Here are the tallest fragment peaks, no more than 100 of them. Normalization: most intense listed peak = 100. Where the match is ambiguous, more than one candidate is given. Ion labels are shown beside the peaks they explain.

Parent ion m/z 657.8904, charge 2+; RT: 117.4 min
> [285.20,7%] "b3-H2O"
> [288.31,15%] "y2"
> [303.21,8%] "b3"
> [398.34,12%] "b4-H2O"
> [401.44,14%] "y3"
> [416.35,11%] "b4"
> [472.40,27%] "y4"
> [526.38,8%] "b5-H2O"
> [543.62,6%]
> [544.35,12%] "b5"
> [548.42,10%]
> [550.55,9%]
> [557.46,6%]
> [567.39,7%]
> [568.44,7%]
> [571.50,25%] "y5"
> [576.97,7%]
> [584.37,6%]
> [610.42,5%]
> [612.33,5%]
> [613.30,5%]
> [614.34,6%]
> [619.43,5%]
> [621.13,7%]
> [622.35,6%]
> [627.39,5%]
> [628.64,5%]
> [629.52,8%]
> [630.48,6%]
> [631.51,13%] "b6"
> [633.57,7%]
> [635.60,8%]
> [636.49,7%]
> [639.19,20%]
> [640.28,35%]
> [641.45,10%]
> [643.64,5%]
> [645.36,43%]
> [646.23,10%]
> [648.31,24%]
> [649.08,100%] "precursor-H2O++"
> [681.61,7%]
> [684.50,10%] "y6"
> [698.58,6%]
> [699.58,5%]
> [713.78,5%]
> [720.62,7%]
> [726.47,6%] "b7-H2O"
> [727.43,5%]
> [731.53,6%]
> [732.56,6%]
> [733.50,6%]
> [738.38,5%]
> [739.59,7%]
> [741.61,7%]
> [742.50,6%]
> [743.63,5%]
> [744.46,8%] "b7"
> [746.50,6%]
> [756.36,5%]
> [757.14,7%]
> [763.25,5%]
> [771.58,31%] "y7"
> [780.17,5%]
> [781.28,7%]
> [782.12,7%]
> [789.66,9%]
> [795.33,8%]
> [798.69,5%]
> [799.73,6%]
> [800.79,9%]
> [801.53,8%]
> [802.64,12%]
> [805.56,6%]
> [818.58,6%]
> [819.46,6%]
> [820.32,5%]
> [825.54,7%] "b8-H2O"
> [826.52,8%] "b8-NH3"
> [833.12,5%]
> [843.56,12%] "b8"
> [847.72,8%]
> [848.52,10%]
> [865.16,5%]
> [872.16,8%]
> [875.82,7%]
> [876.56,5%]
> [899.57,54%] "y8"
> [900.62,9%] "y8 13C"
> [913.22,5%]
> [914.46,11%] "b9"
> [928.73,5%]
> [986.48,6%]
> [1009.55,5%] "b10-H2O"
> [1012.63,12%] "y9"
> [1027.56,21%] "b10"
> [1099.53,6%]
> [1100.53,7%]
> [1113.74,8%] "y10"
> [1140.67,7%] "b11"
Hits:
#1 SNTIQSLVAIIR (99%)
Modifications: none
Molecular formula: C57H103N17O18
Precursor error: -0.3 ppm
Measured neutral mass: 1313.766 Da

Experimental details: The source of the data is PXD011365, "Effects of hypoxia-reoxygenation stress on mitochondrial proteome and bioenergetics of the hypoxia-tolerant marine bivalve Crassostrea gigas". Species sampled: Magallana gigas. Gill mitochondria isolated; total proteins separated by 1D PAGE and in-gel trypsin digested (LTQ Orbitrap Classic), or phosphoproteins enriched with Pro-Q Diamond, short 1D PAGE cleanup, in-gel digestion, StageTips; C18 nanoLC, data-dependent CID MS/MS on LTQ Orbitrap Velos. The sample: material: gill mitochondria; extract: phosphoprotein-enriched mitochondrial proteins. Proteolysis was carried out with trypsin. Dissociation method: CID. Fragment tolerance: 0.5 m/z.